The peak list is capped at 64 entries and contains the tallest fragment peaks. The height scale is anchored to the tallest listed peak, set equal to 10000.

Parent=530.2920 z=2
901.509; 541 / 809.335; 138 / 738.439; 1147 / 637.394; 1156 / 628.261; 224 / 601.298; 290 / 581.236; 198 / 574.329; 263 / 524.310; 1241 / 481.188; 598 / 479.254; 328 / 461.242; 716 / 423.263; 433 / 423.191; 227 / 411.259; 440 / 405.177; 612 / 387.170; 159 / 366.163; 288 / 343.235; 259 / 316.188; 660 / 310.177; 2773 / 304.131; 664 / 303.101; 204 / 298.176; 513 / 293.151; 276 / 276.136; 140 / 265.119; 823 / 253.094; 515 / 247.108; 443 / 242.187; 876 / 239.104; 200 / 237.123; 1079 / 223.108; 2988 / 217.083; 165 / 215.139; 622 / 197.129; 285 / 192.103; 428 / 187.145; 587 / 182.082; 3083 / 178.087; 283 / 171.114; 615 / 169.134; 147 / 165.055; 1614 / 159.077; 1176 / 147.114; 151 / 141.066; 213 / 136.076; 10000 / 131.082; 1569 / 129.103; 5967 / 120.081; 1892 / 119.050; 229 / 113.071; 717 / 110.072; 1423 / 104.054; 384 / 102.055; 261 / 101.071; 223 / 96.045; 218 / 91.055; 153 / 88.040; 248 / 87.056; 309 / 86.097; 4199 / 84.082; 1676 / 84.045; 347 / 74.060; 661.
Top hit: GTYTITIKY
Conf.: firm
Other contenders: -
PTMs: none | Elemental formula: C50H78N10O15 | Matched intensity: 62% | Organism: Homo sapiens | Observed mass: 1058.569 Da
Ion assignments:
74.060: imm. T
84.082: imm. K-NH3
86.097: imm. L/I
131.082: a2
136.076: imm. Y
141.066: b2-H2O
159.077: b2
182.082: y1
187.145: int TI-CO
197.129: int TI-H2O
215.139: int TI
237.123: int TY-CO
242.187: int IK
247.108: int TY-H2O
265.119: int TY
293.151: y2-NH3
298.176: int TIT-H2O
304.131: b3-H2O
310.177: y2
316.188: int TIT
343.235: int TIK
405.177: b4-H2O
423.191: b4
423.263: y3
479.254: int TYTI
524.310: y4
637.394: y5
738.439: y6
901.509: y7

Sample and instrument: The sample was sourced from Homo sapiens. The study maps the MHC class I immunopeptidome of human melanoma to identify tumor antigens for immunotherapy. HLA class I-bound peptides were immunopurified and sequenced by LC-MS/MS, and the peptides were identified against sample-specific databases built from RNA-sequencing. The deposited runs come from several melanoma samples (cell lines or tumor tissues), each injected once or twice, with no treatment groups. The workflow contained no protease digestion step. Spectra were acquired on orbitrap.